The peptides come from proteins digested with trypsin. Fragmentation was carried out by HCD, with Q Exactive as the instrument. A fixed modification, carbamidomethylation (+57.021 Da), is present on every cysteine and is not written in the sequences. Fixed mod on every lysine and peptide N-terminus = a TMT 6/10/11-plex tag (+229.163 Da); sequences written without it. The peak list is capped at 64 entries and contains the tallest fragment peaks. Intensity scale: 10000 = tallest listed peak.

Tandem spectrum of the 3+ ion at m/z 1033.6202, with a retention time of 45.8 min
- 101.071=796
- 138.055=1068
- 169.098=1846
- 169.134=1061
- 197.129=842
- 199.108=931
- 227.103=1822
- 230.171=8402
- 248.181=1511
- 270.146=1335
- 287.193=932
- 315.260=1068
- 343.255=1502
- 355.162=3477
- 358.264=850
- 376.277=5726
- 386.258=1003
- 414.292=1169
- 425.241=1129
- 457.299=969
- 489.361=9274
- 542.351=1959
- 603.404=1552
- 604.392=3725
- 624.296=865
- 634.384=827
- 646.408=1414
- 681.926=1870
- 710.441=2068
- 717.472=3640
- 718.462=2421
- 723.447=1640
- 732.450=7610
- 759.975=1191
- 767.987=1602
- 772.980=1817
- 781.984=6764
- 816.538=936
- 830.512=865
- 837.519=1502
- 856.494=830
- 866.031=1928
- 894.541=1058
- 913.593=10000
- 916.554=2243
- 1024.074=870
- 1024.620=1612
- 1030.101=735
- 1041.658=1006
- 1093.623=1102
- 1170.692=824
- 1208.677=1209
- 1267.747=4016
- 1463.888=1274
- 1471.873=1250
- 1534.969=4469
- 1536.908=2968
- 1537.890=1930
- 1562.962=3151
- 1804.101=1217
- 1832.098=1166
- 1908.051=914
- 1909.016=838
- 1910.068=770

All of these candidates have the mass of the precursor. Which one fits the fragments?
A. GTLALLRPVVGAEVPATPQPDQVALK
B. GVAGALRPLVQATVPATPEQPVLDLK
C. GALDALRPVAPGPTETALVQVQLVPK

B

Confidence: near certain
Assignments: 101.071 (Imm-Q), 169.098 (int. PA), 169.134 (int. VP-28), 197.129 (int. VP), 199.108 (int. TP), 227.103 (int. PE), 230.171 (cleaved tag), 270.146 (int. PAT), 287.193 (b1), 355.162 (int. PEQ), 358.264 (a2), 376.277 (y1), 386.258 (b2), 425.241 (int. PVLD), 457.299 (b3), 489.361 (y2), 604.392 (y3), 624.296 (int. PATPEQ), 634.384 (y9(2+)), 646.408 (b11(2+)), 681.926 (b12(2+)), 717.472 (y4), 723.447 (b13-18(2+)), 732.450 (b13(2+)), 772.980 (b14-18(2+)), 781.984 (b14(2+)), 816.538 (y5), 830.512 (b15(2+)), 837.519 (b7-17), 866.031 (b16(2+)), 913.593 (y6), 916.554 (b17(2+)), 1024.620 (y7-17), 1041.658 (y7), 1093.623 (b20(2+)), 1170.692 (y8), 1267.747 (y9), 1463.888 (b13), 1534.969 (a14), 1562.962 (b14), 1804.101 (a17), 1832.098 (b17)